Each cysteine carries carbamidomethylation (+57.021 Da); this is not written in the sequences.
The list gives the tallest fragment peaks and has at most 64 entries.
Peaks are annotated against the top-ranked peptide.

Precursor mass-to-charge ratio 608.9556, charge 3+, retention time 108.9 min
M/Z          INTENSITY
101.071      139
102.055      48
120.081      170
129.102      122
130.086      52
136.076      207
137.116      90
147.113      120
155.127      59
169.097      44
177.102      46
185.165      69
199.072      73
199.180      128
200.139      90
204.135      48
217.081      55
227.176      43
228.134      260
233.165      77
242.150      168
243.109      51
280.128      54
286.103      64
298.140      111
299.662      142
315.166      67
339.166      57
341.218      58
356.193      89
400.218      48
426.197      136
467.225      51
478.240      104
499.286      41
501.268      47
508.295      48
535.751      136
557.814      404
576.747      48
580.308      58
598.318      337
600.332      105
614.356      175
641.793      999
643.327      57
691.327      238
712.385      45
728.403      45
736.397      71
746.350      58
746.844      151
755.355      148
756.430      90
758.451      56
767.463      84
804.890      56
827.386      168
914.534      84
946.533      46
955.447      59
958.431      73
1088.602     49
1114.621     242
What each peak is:
mz,ion
712.385,y5+
478.240,y7++
535.751,y8++
641.793,y10++
691.327,y11++
804.890,y13++
217.081,b2+
755.355,b7+
746.350,y12-H2O++
746.844,y12-NH3++
199.072,b2-H2O+
298.140,b3-H2O+
426.197,b4-H2O+
102.055,a1+
315.166,int SVQ
101.071,imm(Q)
120.081,imm(F)
Possible identities:
  ESVQVPDDQDFRSFR [probable]
Elemental formula: C78H117N23O28; Calculated mass: 1823.8438 Da; Explained intensity: 37%; Bond coverage: 6 of 14; From protein: START domain-containing protein 10 (STARD10, Q9Y365); Protein positions: 20-34; Species: Homo sapiens; Residues whose order the peaks leave open: E1-S2, V3-Q4, P6-D7, Q9-D10, F11-R15

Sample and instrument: The sample originates from Homo sapiens. Proteolysis was carried out with trypsin. The technique used to fragment the peptides was HCD.